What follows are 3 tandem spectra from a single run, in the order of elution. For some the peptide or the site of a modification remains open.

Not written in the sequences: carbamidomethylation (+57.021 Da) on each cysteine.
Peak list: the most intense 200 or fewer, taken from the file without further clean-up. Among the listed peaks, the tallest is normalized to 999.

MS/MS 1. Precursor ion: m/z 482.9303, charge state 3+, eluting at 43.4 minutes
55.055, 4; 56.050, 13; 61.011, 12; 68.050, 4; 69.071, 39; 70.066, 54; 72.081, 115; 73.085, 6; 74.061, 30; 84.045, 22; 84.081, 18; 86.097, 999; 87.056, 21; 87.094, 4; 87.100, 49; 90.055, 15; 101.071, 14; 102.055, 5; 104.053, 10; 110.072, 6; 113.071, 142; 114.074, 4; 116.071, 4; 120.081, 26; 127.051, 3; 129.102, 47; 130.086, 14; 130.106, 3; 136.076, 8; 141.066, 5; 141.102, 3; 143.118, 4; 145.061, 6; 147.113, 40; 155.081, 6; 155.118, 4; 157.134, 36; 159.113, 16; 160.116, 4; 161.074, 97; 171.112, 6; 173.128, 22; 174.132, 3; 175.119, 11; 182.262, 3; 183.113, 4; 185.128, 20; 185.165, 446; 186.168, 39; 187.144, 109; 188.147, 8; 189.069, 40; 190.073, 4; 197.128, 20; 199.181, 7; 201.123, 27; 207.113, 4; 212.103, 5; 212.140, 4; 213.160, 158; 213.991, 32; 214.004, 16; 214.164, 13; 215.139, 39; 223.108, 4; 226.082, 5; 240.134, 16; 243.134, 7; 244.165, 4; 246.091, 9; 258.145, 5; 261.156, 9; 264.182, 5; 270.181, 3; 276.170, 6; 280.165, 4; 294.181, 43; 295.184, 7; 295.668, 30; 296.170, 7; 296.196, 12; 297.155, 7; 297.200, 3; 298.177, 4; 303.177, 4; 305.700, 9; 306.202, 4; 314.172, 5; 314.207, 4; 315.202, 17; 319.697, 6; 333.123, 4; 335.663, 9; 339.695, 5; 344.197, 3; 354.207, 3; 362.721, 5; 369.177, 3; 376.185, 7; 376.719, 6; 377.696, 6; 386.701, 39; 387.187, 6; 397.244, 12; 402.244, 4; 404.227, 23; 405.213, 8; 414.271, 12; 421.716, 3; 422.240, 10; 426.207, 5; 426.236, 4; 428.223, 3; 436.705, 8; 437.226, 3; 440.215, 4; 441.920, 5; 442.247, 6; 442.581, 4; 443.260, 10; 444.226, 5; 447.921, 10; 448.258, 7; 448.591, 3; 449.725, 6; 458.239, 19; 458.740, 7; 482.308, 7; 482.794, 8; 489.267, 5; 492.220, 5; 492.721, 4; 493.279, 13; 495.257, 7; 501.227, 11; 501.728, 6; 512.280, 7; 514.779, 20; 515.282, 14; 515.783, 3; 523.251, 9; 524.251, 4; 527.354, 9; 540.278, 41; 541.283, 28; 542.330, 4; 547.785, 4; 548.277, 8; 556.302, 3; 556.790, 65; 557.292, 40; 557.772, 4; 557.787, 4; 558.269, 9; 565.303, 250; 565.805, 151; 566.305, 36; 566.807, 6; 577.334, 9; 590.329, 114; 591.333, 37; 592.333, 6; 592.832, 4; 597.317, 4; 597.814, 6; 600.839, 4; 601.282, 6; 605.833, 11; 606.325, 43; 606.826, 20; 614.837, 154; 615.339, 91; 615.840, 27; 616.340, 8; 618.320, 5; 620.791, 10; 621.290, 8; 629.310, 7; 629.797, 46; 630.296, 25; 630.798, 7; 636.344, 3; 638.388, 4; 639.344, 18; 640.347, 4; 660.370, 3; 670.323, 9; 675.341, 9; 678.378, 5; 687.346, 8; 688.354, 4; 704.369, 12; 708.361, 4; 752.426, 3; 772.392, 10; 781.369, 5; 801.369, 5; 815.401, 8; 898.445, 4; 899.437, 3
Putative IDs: none found
Some peaks fit a peptide that may have been co-isolated: SKFTITPGSEQVR/3 at m/z 483.93, with 175.119 (y1), 402.244 (y3), 577.334 (b5), 618.320 (y5), 675.341 (y6), 678.378 (b6), 772.392 (y7)

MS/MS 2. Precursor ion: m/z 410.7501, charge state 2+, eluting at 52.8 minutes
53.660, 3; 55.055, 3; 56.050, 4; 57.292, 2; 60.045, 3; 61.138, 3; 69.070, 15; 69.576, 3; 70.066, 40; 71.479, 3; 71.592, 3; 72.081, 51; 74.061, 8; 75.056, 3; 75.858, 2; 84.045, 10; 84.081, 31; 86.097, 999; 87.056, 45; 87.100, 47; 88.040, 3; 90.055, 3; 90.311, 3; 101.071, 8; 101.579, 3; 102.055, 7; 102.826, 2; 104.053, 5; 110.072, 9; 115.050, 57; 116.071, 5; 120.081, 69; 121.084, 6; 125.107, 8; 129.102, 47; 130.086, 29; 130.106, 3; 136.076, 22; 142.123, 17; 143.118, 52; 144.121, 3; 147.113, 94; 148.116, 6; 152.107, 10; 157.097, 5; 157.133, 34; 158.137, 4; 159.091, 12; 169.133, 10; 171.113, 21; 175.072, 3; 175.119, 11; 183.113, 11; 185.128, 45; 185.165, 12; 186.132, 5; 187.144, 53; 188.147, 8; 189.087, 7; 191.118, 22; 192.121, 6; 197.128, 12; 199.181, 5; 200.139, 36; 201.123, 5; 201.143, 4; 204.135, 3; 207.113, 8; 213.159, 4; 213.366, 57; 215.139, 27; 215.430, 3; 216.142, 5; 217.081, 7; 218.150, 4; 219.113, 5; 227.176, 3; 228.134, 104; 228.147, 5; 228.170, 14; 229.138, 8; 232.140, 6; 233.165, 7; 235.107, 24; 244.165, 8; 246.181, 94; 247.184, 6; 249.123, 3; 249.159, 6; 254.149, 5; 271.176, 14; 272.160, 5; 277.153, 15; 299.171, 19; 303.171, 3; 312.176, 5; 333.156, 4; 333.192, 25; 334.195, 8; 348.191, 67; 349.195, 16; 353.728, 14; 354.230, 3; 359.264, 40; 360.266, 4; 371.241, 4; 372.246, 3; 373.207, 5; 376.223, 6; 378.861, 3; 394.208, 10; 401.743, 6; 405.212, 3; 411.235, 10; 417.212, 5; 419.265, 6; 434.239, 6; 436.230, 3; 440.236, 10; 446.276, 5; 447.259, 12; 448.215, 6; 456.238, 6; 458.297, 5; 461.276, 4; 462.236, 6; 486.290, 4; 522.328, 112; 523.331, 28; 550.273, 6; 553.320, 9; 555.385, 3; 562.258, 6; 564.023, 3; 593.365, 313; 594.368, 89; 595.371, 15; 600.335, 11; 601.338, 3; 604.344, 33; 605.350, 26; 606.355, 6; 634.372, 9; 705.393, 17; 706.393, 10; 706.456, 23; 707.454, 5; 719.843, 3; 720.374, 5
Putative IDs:
1. GGIAYIVK [0.90]
PTMs: none
Explained intensity: 76%
Cleavages seen: 6 of 7
Protein: 2-isopropylmalate synthase (CNAG_05496, J9VZR6)
Labelled peaks: 72.081 (immonium V), 84.081 (immonium K-NH3), 86.097 (immonium L/I), 87.056 (a2), 87.100 (immonium L/I+i), 115.050 (b2), 129.102 (y1-H2O), 130.086 (y1-NH3), 130.106 (y1-H2O+i), 136.076 (immonium Y), 143.118 (GI-CO internal), 144.121 (GI-CO internal+i), 147.113 (y1), 148.116 (y1+i), 157.133 (IA-CO internal), 158.137 (IA-CO internal+i), 171.113 (GI internal), 185.128 (IA internal), 185.165 (IV-CO internal), 186.132 (IA internal+i), 200.139 (a3), 201.143 (a3+i), 207.113 (AY-CO internal), 213.159 (IV internal), 228.134 (b3), 228.170 (y2-H2O), 229.138 (b3+i), 235.107 (AY internal), 246.181 (y2), 247.184 (y2+i), 249.159 (YI-CO internal), 271.176 (a4), 277.153 (YI internal), 299.171 (b4), 348.191 (IAY internal), 349.195 (IAY internal+i), 353.728 (y6^2), 354.230 (y6^2+i), 359.264 (y3), 360.266 (y3+i), 376.223 (YIV internal), 401.743 (prec-H2O^2), 405.212 (GIAY internal), 434.239 (a5), 447.259 (AYIV internal), 461.276 (IAYI internal), 462.236 (b5), 522.328 (y4), 523.331 (y4+i), 593.365 (y5), 594.368 (y5+i), 595.371 (y5+2i), 706.456 (y6), 707.454 (y6+i)

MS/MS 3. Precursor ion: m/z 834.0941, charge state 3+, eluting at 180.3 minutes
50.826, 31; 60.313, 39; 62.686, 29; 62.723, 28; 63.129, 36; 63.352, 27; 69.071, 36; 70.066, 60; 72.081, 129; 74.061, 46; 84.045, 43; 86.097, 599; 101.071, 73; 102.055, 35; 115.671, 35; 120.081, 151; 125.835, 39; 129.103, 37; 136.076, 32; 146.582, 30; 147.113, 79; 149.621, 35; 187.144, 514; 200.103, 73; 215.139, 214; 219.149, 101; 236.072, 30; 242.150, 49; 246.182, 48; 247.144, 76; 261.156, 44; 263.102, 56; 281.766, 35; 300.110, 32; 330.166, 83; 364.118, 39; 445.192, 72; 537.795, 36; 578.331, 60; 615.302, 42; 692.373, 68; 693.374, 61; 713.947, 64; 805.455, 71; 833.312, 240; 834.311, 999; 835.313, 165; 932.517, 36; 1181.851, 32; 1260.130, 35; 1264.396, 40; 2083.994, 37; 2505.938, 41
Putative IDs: unassigned

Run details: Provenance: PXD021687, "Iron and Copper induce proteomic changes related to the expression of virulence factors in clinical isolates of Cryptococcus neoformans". Species sampled: Cryptococcus neoformans VNI. Sample conditions: strain: clinical isolate 2807 (VNI); material: cytoplasmic protein extract of yeast cells; medium: minimal medium. Digestion enzyme: trypsin. Which instrument? Q Exactive HF.